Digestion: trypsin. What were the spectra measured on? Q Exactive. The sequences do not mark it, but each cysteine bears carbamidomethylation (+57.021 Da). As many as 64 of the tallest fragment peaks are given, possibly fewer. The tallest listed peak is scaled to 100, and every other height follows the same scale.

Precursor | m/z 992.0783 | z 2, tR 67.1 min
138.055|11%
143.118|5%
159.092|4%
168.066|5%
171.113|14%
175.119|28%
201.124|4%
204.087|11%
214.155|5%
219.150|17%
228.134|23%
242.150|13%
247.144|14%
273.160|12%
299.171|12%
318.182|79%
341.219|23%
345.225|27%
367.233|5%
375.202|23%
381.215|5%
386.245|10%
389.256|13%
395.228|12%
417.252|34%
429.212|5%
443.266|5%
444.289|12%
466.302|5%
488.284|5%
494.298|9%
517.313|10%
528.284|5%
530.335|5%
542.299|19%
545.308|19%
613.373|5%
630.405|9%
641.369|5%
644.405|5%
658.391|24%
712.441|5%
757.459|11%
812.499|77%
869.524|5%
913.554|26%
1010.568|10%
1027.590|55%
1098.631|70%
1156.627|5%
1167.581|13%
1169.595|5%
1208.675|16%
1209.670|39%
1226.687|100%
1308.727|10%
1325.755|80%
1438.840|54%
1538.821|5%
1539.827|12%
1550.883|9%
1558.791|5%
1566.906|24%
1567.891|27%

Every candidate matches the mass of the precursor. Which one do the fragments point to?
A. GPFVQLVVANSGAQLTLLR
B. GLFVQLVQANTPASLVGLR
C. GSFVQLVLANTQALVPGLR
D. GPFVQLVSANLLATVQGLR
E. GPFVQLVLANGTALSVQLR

Answer B: GLFVQLVQANTPASLVGLR.

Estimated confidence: 99%
Labelled peaks:
m/z 1226.687: y12
m/z 1325.755: y13
m/z 318.182: b3
m/z 812.499: y8
m/z 1098.631: y11
m/z 1027.590: y10
m/z 1438.840: y14
m/z 1209.670: y12-NH3
m/z 417.252: b4
m/z 175.119: y1
m/z 345.225: y3
m/z 913.554: y9
m/z 658.391: b6
m/z 1566.906: y15
m/z 375.202: internal FVQ
m/z 228.134: internal VQ
m/z 341.219: internal VQL
m/z 545.308: b5
m/z 219.150: internal FV-CO
m/z 1208.675: y12-H2O
m/z 171.113: b2
m/z 247.144: internal FV
m/z 389.256: a4
m/z 242.150: internal QL
m/z 444.289: y4
m/z 299.171: internal VQA
m/z 757.459: b7
m/z 1308.727: y13-NH3
m/z 517.313: a5
m/z 1010.568: y10-NH3
m/z 641.369: b6-NH3
m/z 143.118: a2
m/z 528.284: b5-NH3
m/z 488.284: internal LFVQ
m/z 644.405: y6
m/z 214.155: internal QL-CO
m/z 201.124: internal SL